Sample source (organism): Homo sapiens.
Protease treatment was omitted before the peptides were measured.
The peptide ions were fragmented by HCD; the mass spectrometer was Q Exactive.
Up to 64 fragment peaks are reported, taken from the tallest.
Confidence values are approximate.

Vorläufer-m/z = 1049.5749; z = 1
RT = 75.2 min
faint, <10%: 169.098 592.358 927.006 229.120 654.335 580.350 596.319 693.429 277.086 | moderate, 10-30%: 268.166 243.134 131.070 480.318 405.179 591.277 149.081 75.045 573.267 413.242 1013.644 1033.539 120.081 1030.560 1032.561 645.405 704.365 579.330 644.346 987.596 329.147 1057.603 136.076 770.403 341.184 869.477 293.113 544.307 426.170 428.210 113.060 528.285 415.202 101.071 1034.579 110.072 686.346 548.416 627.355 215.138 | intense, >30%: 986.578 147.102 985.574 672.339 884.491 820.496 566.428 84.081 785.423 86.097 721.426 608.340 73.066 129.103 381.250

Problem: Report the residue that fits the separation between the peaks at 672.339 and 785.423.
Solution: The separation is 113.084, consistent with leucine or isoleucine (L/I) at residue mass 113.084.

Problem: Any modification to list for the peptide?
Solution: Yes, the peptide is modified: oxidation on M3.

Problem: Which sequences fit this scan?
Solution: KEM(ox)PAVLVF
Conf.: 0.99
Competing matches: none found

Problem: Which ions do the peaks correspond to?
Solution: 84.081 [imm. K-NH3]; 86.097 [imm. L/I]; 120.081 [imm. F]; 341.184 [b3-CH4SO]; 405.179 [b3]; 573.267 [b5]; 608.340 [b6-CH4SO]; 644.346 [a6]; 654.335 [b6-H2O]; 672.339 [b6]; 721.426 [b7-CH4SO]; 785.423 [b7]; 820.496 [b8-CH4SO]; 884.491 [b8]; 985.574 [prec-CH4SO]; 986.578 [prec-CH4SO M+1]

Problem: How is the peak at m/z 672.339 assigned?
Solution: What appears at m/z 672.339 is b6, namely the first 6 residues (KEMPAV), charge 1+.